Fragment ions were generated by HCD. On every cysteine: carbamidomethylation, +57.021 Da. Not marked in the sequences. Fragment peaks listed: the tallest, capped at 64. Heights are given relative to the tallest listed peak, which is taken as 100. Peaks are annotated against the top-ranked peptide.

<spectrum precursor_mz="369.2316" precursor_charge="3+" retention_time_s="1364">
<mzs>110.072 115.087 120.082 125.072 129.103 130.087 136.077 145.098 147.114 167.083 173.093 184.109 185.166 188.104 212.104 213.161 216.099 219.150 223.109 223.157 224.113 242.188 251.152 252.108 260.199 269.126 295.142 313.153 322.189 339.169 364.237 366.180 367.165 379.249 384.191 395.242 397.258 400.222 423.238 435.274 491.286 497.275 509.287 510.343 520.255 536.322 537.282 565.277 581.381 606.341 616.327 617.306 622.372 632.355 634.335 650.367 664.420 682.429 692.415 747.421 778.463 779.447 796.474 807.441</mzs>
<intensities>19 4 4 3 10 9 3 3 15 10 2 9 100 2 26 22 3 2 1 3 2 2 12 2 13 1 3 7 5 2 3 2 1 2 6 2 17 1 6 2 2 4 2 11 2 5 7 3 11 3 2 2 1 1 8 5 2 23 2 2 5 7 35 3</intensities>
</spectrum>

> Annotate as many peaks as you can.
110.072 H immonium
129.103 y1-H2O
130.087 y1-NH3
145.098 int(TA-CO)
147.114 y1
173.093 int(TA)
184.109 int(PN-CO)
185.166 a2
188.104 int(NT-CO)
212.104 int(PN)
213.161 b2
216.099 int(NT)
223.157 int(LH-CO)
242.188 y2-H2O
251.152 int(LH)
260.199 y2
295.142 int(PNT-H2O)
313.153 int(PNT)
322.189 int(ALH)
364.237 int(LHL)
379.249 y3-H2O
384.191 int(PNTA)
397.258 y3
400.222 int(NTAL)
423.238 int(TALH)
435.274 int(ALHL)
497.275 int(PNTAL)
510.343 y4
581.381 y5
634.335 int(PNTALH)
664.420 y6-H2O
682.429 y6
778.463 y7-H2O
779.447 y7-NH3
796.474 y7

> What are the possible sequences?
VLPNTALHLK
ID confidence: 0.99